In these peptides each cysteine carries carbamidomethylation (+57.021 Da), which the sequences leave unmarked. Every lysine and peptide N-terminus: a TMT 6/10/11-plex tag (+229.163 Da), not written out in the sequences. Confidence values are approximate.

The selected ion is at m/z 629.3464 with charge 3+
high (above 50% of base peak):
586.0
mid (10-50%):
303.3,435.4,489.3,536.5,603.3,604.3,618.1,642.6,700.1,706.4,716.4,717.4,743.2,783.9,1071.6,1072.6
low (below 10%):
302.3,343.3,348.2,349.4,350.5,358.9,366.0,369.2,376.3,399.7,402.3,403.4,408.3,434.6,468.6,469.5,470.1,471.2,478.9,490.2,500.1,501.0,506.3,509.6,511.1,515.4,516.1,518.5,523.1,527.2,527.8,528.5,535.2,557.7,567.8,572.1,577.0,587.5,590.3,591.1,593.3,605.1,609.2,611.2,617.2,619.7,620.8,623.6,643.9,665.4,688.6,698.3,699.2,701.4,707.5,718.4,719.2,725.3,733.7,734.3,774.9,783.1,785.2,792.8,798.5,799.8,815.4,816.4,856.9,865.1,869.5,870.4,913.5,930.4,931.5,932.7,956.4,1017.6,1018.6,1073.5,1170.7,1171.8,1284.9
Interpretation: LYSLYSDVINSVQR - 99%
Mods: only the fixed ones | Elemental formula: C82[13C]4H137N20[15N]O26 | Precursor mass error: +1.4 ppm | Species: Paratrimastix pyriformis | Neutral mass: 1885.017 Da | Order not shown by the fragments: L1-Y2
Annotation: {"303.3": "y2", "402.3": "y3", "489.3": "y4", "603.3": "y5", "302.3": "y5++", "716.4": "y6", "358.9": "y6++", "815.4": "y7", "930.4": "y8", "1017.6": "y9", "506.3": "b2", "593.3": "b3", "706.4": "b4", "869.5": "b5", "435.4": "b5++", "1071.6": "b7", "536.5": "b7++", "1170.7": "b8", "586.0": "b8++", "642.6": "b9++", "743.2": "b11++", "792.8": "b12++", "856.9": "b13++", "698.3": "y6-H2O", "699.2": "b10++ or y6-NH3", "403.4": "y3 isotope", "490.2": "y4 isotope", "604.3": "y5 isotope", "707.5": "b4 isotope", "717.4": "y6 isotope", "1072.6": "b7 isotope"}

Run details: The biological material was derived from Paratrimastix pyriformis. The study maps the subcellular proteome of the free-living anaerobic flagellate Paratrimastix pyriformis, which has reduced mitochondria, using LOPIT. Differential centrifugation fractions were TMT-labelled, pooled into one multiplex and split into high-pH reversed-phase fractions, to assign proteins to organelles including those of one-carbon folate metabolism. Conditions of this sample: material: cells; tmt channels: differential centrifugation subcellular fractions (LOPIT). The protease used was trypsin. MS/MS on Orbitrap Fusion, fragmentation by CID. Fragment m/z values are accurate only to about 0.5.